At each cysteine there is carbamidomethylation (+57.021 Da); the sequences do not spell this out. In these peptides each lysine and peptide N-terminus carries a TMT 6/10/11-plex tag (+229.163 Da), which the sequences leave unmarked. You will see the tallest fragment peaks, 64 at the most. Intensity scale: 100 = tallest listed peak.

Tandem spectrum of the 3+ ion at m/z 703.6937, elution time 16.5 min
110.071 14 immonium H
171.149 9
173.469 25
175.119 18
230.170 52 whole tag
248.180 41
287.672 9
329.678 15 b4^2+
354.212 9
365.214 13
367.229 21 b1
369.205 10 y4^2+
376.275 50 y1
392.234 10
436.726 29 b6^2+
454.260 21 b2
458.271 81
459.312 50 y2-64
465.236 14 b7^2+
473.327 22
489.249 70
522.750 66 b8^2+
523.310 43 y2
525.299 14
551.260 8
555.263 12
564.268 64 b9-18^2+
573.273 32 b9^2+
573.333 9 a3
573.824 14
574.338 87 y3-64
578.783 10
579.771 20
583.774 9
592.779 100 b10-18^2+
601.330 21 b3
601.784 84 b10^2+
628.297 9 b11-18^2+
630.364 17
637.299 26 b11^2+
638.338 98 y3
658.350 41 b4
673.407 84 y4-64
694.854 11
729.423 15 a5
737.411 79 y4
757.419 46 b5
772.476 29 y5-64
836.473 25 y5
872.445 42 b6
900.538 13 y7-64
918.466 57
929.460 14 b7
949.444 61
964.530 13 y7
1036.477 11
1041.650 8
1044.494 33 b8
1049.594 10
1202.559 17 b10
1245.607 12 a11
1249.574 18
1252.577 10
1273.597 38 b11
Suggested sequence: HSFGVN[Deamidated]GDTGAVVDM[Oxidation]K
Conf.: 0.99
Molecular formula: C85[13C]8H147N21[15N]2O30S | Theoretical neutral mass: 2108.0614 Da | Matched intensity: 70% | Cleavages seen: 15 of 15 | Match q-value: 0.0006 | Species: Chaetomium thermophilum

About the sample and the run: The sample analysed here came from Thermochaetoides thermophila. Experimental condition: strain: CGMCC 3.17990; material: mycelium; medium: CCM medium; time: 3 days growth; temperature: 30, 50 and 55 °C mixed in one TMT set; fraction: 9. Digestion of the proteins employed trypsin. Setup: Q Exactive Plus, HCD.